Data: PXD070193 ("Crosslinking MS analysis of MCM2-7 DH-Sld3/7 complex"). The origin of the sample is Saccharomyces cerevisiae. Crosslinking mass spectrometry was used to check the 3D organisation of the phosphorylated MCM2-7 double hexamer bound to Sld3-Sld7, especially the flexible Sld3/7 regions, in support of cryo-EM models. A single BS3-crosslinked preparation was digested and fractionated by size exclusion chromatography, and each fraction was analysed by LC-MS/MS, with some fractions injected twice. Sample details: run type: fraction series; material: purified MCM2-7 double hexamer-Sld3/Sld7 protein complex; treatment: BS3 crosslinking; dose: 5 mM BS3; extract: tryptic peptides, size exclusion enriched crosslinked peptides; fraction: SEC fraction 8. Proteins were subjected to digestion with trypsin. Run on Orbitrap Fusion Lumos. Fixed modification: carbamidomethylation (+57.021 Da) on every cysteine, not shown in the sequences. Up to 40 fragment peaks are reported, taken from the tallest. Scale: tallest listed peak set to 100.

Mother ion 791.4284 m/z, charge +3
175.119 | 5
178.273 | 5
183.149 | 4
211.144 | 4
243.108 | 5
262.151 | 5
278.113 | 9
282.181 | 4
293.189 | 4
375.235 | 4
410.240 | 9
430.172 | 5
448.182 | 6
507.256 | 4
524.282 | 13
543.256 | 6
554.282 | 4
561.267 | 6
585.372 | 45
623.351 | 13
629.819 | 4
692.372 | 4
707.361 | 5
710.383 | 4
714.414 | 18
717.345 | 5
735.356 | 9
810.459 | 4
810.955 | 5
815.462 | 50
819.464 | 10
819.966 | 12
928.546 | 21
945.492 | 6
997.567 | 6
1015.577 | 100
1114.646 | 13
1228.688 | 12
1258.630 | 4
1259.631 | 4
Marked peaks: y1 = 175.119, y2 = 262.151, y3 = 375.235, y5 = 585.372, y5++ = 293.189, y6 = 714.414, y7 = 815.462, y8 = 928.546, y9 = 1015.577, y10 = 1114.646, y11 = 1228.688, y15++ = 819.464, y9-H2O = 997.567, y15-H2O++ = 810.459, y15-NH3++ = 810.955, internal LP-CO = 183.149, internal LP = 211.144, internal QN = 243.108, internal YN = 278.113, internal PLA = 282.181, internal PLAQ = 410.240, internal PLAQN = 524.282, internal PLAQNV = 623.351, y15++ 13C = 819.966
Leading candidate: RYNSTLPLAQNVSLTEPILSR 90%
Modifications: none | Formula: C104H174N30O33 | Theoretical neutral mass: 2371.2860 Da | Precursor mass error: -9.5 ppm | Cleavages seen: 11 of 20 | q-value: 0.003 | Protein match: DNA replication licensing factor MCM2 (MCM2, P29469) | Protein positions: 656-676 | Taxon: Saccharomyces cerevisiae | Precursor neutral mass: 2371.263 Da | Stretches of unproven order: R1-L6, P7-Q10, P17-I18